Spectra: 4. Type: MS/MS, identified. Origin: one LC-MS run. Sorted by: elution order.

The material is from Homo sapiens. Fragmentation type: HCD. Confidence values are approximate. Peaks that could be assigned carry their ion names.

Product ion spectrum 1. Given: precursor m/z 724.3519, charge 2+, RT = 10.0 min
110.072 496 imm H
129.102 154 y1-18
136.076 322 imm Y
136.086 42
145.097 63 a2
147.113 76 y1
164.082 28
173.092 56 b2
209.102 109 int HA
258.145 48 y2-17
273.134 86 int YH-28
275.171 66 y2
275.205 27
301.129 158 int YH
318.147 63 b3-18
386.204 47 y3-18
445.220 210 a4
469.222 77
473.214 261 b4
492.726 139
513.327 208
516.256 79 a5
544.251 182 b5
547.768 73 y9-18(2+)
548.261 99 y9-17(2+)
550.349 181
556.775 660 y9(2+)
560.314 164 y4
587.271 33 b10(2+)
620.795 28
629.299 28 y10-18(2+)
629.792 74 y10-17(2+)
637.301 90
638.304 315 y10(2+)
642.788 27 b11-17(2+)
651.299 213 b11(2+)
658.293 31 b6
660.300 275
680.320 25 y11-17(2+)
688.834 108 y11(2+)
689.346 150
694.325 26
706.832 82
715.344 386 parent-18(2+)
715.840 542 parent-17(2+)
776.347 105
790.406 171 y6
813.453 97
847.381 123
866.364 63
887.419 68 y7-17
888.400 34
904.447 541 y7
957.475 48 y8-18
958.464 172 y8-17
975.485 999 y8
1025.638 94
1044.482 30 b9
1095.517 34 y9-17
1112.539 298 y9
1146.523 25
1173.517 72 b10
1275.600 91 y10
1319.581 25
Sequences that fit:
#1 ATYHANTEREQK, 0.99

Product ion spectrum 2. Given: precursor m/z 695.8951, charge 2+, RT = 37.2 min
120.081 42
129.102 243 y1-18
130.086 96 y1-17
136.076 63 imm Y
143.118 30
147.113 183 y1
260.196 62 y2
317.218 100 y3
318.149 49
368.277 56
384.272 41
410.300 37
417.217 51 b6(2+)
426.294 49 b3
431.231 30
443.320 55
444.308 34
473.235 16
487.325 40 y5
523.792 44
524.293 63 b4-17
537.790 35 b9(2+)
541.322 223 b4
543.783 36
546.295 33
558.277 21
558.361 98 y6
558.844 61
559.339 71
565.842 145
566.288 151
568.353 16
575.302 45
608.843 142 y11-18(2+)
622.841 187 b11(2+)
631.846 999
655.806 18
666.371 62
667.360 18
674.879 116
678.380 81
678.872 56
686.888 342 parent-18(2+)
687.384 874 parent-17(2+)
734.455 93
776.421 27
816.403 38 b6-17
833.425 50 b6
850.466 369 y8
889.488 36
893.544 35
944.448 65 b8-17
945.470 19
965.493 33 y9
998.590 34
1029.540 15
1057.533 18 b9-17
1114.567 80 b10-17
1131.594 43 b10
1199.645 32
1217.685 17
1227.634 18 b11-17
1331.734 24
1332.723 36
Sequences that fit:
#1 RLRDYEAGLGLK, 0.99

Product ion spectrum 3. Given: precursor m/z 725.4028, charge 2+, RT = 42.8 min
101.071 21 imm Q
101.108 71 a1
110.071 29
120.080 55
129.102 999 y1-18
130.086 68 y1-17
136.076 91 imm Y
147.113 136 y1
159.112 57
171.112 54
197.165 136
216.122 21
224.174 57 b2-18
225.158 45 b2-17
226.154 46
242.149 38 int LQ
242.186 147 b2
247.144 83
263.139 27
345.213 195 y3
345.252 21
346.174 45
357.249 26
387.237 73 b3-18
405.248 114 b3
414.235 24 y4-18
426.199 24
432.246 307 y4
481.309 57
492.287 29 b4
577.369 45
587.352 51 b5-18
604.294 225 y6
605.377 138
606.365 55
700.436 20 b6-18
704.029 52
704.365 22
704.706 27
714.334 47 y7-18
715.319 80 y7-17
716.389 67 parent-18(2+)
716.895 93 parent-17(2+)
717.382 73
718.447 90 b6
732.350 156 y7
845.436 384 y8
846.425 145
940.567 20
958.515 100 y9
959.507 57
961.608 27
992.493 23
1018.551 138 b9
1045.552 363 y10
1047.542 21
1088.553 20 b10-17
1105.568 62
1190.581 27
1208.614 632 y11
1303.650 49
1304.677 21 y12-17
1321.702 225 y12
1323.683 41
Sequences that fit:
#1 KLYSILQGDSPTK, 0.99

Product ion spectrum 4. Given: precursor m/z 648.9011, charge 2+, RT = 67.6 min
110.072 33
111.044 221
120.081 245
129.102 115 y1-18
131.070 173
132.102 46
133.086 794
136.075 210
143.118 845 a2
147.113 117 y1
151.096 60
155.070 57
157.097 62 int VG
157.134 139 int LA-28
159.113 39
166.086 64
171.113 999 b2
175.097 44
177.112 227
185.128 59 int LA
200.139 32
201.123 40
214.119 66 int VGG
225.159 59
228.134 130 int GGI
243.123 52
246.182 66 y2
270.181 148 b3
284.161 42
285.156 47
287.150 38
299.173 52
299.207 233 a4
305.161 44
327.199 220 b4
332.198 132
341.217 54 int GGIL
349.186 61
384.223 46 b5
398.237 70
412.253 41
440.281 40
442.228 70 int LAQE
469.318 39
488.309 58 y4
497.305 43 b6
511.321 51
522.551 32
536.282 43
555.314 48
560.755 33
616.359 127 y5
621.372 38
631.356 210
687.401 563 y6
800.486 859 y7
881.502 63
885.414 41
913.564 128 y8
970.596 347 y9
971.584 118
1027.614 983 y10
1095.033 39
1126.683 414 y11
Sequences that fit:
#1 AVVGGILAQEIVK, 0.99